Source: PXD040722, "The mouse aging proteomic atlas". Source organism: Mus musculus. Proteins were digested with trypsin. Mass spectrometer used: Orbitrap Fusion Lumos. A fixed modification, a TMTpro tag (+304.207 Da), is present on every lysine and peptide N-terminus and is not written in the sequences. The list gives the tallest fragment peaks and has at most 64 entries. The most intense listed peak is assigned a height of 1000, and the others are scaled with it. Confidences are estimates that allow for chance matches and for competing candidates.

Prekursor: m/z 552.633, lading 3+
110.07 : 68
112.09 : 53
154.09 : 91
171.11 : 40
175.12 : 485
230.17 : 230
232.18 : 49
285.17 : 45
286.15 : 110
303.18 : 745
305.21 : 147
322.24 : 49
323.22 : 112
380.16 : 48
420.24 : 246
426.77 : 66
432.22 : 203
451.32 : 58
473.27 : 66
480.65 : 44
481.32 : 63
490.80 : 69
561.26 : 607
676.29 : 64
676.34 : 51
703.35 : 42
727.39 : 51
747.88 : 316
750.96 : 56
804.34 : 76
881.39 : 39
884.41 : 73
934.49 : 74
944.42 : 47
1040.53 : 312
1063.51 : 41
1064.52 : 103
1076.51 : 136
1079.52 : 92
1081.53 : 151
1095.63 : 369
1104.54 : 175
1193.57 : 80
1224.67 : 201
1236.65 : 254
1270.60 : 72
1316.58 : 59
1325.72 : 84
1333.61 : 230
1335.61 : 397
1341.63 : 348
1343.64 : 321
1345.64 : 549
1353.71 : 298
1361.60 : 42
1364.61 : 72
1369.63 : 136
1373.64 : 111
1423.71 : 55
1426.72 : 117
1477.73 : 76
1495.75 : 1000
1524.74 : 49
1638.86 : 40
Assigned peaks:
m/z 175.12: y1
m/z 303.18: y2
m/z 432.22: y3
m/z 561.26: y4
m/z 676.29: y5
m/z 804.34: y6
m/z 1236.65: y7
m/z 420.24: b1
m/z 426.77: b2++
m/z 490.80: b3++
m/z 1095.63: b4
m/z 1224.67: b5
m/z 1353.71: b6
m/z 285.17: y2-H2O
m/z 286.15: y2-NH3
m/z 1325.72: a6
m/z 112.09: immonium R-NH3
m/z 305.21: tag ion
Sequence: DKQDEEQR 99%
Calculated mass: 1654.8772 Da
Cleavages seen: 7 of 7
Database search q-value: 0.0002
Organism: Mus musculus
Precursor neutral mass: 1654.877 Da
Order not shown by the fragments: none